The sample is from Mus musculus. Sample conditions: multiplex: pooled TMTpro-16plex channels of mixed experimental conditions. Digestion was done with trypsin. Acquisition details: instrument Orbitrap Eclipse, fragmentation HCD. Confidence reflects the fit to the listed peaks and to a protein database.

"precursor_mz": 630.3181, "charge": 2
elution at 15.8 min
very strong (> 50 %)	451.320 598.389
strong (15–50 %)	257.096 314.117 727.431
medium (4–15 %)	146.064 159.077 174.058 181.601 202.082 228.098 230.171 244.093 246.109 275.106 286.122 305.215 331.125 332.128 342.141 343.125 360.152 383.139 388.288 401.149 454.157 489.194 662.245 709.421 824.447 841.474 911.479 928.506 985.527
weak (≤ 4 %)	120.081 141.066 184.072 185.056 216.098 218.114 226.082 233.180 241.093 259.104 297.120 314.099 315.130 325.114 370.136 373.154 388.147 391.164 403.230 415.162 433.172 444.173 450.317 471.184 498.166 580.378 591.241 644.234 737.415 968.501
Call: (ac)-MTGSNEFK(tmtpro) (firm)
Mods: acetylation on the N-terminus and a TMTpro tag on K8
Chemical formula: C48[13C]7H87N11[15N]2O18S
Theoretical neutral mass: 1258.6188 Da
Taxon: Mus musculus
What each peak is: 120.081 [Imm-F]; 141.066 [int(TG-H2O)]; 146.064 [a1]; 159.077 [int(TG)]; 174.058 [b1]; 184.072 [int(SN-H2O)]; 202.082 [int(SN)]; 216.098 [int(NE-CO)]; 226.082 [int(NE-H2O)]; 228.098 [int(TGS-H2O)]; 241.093 [int(GSN-H2O)]; 244.093 [int(NE)]; 246.109 [int(TGS)]; 257.096 [b2-H2O]; 259.104 [int(GSN)]; 275.106 [b2]; 305.215 [intact tag]; 314.117 [b3-H2O]; 331.125 [int(SNE)]; 332.128 [b3]; 360.152 [int(TGSN)]; 373.154 [int(NEF-H2O)]; 388.147 [int(GSNE)]; 391.164 [int(NEF)]; 401.149 [b4-H2O]; 451.320 [y1]; 580.378 [y2-H2O]; 598.389 [y2]; 644.234 [b6-H2O]; 662.245 [b6]; 709.421 [y3-H2O]; 727.431 [y3]; 824.447 [y4-NH3]; 841.474 [y4]; 911.479 [y5-NH3]; 928.506 [y5]; 968.501 [y6-NH3]; 985.527 [y6]